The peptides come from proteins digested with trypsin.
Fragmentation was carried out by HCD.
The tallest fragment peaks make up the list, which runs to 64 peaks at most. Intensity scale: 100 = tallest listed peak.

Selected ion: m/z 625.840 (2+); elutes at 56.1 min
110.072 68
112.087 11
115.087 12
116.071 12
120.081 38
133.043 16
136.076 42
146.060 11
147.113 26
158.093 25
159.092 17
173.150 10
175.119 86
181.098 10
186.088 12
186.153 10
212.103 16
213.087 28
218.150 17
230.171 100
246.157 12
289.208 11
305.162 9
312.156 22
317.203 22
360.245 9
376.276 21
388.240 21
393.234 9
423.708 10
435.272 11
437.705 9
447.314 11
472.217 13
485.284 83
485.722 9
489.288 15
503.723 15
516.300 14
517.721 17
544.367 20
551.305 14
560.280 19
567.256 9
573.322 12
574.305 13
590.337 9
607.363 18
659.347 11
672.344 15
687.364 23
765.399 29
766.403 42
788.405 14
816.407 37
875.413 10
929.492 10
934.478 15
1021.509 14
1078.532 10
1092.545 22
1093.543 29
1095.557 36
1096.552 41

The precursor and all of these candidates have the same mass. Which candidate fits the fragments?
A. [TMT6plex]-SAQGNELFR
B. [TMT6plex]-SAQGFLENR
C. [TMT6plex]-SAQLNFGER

The answer is A, [TMT6plex]-SAQGNELFR.

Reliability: near certain, 99%
Explained peaks: {"imm(R-NH3)": 112.087, "imm(F)": 120.081, "y1-NH3": 158.093, "y1": 175.119, "intact tag": 230.171, "a1": 289.208, "y2-NH3": 305.162, "b1": 317.203, "a2": 360.245, "b2": 388.240, "y7-NH3 2+": 423.708, "y3": 435.272, "b3": 516.300, "b4": 573.322, "b5": 687.364, "b6": 816.407, "b7": 929.492, "y8": 934.478}